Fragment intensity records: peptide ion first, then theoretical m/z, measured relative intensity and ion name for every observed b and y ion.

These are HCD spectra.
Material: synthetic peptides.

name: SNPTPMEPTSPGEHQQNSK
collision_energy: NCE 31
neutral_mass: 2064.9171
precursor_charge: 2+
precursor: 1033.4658
mz: [202.082, 299.135, 348.188, 400.183, 476.246, 497.235, 604.305, 655.310, 719.831, 741.364, 757.319, 833.878, 884.402, 927.428, 932.928, 1024.481, 1111.513, 1212.560, 1309.613, 1438.656, 1569.696, 1666.749, 1767.797]
i: [29.6, 8.9, 5.2, 13.6, 4.7, 4.3, 8.5, 19.1, 3.2, 17.0, 5.0, 66.8, 6.8, 4.6, 29.3, 50.7, 9.0, 5.4, 100.0, 10.0, 4.1, 58.0, 2.9]
ann: ["b_2", "b_3", "y_3", "b_4", "y_4", "b_5", "y_5", "y_12 2+", "y_13 2+", "y_6", "b_7", "y_15 2+", "y_16 2+", "y_8", "y_17 2+", "y_9", "y_10", "y_11", "y_12", "y_13", "y_14", "y_15", "y_16"]

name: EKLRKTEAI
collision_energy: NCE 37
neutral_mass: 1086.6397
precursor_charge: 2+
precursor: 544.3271
mz: [132.102, 203.139, 378.740, 443.261, 478.780, 479.806, 655.425, 717.425, 830.509, 885.515, 956.552]
i: [65.1, 46.9, 19.0, 30.1, 64.9, 24.0, 32.5, 39.0, 100.0, 57.9, 35.6]
ann: ["y_1", "y_2", "b_6 2+", "b_7 2+", "b_8 2+", "y_8 2+", "b_5", "y_6", "y_7", "b_7", "b_8"]

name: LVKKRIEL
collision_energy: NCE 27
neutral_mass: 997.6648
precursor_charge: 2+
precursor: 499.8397
mz: [132.102, 213.160, 261.145, 313.229, 369.771, 393.763, 434.292, 443.298, 469.350, 530.330, 625.451, 658.425, 738.535, 786.520, 867.577, 885.588]
i: [1.5, 17.1, 1.0, 1.5, 1.8, 92.3, 25.9, 80.0, 1.1, 11.4, 2.9, 47.0, 2.0, 100.0, 2.5, 10.6]
ann: ["y_1", "b_2", "y_2", "b_5 2+", "b_6 2+", "y_6 2+", "b_7 2+", "y_7 2+", "b_4", "y_4", "b_5", "y_5", "b_6", "y_6", "b_7", "y_7"]

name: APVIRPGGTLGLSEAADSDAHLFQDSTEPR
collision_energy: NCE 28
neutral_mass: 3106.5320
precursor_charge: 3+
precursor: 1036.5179
mz: [175.119, 268.166, 272.172, 401.214, 537.351, 589.294, 615.299, 650.818, 704.321, 710.401, 751.847, 832.380, 880.398, 904.463, 939.981, 979.448, 1008.511, 1065.053, 1092.532, 1132.684, 1219.716, 1229.591, 1260.130, 1415.655, 1605.859, 1807.918]
i: [12.7, 7.7, 100.0, 6.9, 17.7, 43.4, 33.8, 26.8, 17.4, 12.3, 30.3, 24.3, 14.2, 13.4, 9.0, 82.0, 56.3, 24.3, 46.6, 12.9, 12.4, 21.1, 18.3, 11.8, 13.0, 12.9]
ann: ["y_1", "b_3", "y_2", "y_3", "b_5", "y_5", "y_10 2+", "y_11 2+", "y_6", "b_15 2+", "y_13 2+", "y_7", "y_16 2+", "b_19 2+", "b_20 2+", "y_8", "b_21 2+", "b_22 2+", "y_9", "b_12", "b_13", "y_10", "b_25 2+", "y_12", "b_17", "b_19"]